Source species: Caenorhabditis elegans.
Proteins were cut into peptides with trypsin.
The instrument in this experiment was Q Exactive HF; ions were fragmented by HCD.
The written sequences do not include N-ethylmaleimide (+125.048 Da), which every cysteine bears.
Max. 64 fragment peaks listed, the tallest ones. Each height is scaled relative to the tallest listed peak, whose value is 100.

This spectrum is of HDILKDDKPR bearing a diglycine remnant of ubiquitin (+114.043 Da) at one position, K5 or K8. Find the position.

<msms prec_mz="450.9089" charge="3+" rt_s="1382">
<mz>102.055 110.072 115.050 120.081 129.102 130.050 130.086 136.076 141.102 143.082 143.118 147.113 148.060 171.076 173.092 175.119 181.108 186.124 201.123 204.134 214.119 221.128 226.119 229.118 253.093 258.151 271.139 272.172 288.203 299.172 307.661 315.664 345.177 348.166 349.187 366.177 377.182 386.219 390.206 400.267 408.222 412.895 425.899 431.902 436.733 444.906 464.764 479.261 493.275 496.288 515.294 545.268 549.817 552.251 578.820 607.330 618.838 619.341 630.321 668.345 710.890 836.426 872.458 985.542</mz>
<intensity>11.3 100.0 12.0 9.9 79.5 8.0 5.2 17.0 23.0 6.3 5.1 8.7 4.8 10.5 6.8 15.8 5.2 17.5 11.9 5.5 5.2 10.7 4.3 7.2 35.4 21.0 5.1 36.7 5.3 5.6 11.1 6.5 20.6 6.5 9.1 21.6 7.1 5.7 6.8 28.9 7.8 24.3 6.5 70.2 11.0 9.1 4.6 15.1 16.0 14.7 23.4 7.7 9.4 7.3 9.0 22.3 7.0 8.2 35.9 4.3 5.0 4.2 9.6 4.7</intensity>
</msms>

The modification is assigned to K5: HDILK(+114.04)DDKPR. For y3+ at 400.267, y4+ at 515.294 and y5+ at 630.321, K5 gives a match and placement on K8 gives none.

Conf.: confident, 99%
Assigned peaks: 110.072 -> H immonium; 175.119 -> y1+; 201.123 -> int(DI-CO); 229.118 -> int(DI); 253.093 -> b2+; 258.151 -> y4++; 272.172 -> y2+; 315.664 -> y5++; 348.166 -> b3-H2O+; 366.177 -> b3+; 400.267 -> y3+; 436.733 -> y6++; 444.906 -> parent-H2O+++; 479.261 -> b4+; 493.275 -> y7++; 515.294 -> y4+; 549.817 -> y8++; 607.330 -> y9++; 630.321 -> y5+; 836.426 -> b6+; 872.458 -> y6+; 985.542 -> y7+